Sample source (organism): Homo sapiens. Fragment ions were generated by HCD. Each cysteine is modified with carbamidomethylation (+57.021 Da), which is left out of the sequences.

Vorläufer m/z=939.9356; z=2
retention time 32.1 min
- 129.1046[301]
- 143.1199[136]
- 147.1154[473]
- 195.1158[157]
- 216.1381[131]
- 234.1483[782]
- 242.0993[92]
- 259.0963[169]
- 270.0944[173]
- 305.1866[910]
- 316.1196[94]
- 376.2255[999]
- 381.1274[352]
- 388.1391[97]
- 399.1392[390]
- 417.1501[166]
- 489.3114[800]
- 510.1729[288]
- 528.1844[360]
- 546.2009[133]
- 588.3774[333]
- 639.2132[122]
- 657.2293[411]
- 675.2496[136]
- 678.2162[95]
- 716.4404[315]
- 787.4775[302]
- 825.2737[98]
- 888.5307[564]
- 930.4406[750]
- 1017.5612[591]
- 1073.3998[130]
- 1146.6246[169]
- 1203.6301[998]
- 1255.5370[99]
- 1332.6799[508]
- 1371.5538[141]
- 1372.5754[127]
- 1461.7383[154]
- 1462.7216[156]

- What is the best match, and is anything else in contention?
  CKEEEGEETAQVLAASK
Match probability: 0.85
Close rivals: anything else - 0.15

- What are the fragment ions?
  y1-H2O = 129.1046, y1 = 147.1154, y2-H2O = 216.1381, y2 = 234.1483, internal-EE = 259.0963, y3 = 305.1866, internal-EEG = 316.1196, y4 = 376.2255, internal-EEE = 388.1391, y5 = 489.3114, y6 = 588.3774, y7 = 716.4404, y8 = 787.4775, y9 = 888.5307, y10 = 1017.5612, y11 = 1146.6246, y12 = 1203.6301, y13 = 1332.6799, b12-H2O = 1372.5754, y14 = 1461.7383